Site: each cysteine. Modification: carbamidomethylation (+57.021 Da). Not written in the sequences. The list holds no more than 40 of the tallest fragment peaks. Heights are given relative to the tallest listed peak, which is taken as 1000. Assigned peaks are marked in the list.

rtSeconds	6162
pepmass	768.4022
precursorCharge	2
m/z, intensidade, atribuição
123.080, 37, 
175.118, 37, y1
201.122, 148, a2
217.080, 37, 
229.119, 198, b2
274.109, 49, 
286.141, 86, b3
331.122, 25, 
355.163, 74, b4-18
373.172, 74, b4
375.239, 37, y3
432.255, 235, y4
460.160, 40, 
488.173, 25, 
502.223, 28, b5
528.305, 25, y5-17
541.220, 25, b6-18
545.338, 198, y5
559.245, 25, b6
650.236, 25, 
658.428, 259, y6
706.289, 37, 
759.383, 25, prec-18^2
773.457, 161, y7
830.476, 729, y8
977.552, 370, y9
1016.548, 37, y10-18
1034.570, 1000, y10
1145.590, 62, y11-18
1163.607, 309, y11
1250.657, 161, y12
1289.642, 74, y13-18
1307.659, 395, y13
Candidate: DLGSEGFGDLLGSIR
Reliability: 99%
Other possibilities: none found
Modified residues: none; Formula: C66H106N18O24; Calculated mass: 1534.7627 Da; Explained intensity: 95%; Cleavages seen: 12 of 14; Measured neutral mass: 1534.790 Da

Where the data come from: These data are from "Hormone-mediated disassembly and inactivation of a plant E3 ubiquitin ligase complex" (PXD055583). Source organism: Arabidopsis thaliana. The study asks how the hormone abscisic acid (ABA) stabilizes its receptor PYL8 by affecting the assembly of CRL4-CDDD E3 ubiquitin ligase complexes and their association with the COP9 signalosome (CSN) in Arabidopsis. Proteomic analysis was used to identify proteins associated with these complexes. Digested with trypsin. The experiment used TripleTOF 5600 as its mass spectrometer.